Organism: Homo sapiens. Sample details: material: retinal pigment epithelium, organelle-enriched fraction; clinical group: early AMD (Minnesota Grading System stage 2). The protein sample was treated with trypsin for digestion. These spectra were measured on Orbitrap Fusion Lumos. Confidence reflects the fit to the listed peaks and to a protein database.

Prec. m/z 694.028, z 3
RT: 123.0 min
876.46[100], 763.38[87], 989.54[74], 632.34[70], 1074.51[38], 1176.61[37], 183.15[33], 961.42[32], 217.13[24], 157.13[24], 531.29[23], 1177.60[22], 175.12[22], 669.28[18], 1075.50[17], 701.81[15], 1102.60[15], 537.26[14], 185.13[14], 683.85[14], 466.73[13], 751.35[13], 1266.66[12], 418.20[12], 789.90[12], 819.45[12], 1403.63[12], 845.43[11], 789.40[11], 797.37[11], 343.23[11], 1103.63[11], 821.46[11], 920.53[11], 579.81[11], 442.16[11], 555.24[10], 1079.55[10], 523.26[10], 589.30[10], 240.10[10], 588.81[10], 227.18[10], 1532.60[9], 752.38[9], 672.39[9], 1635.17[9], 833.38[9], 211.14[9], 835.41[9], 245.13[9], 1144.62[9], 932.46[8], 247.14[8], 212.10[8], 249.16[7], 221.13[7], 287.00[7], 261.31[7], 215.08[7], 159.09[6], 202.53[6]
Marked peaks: 175.12 = y1; 418.20 = y3; 531.29 = y4; 632.34 = y5; 763.38 = y6; 876.46 = y7; 989.54 = y8; 240.10 = b2-NH3; 442.16 = b4-NH3; 555.24 = b5-NH3; 669.28 = b6-H2O; 797.37 = b7-H2O; 961.42 = b8-NH3; 1074.51 = b9-NH3; 537.26 = b9-H2O 2+; 227.18 = int II
Proposed sequence: QQSDLDKYIILMTLQDR 90%
Molecular formula: C90H150N24O30S
Calculated mass: 2079.0670 Da
Explained intensity: 49%
Bonds covered: 7 of 16
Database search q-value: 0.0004
Organism: Homo sapiens
Neutral mass: 2079.062 Da
Order not shown by the fragments: Q1-I9, Q15-D16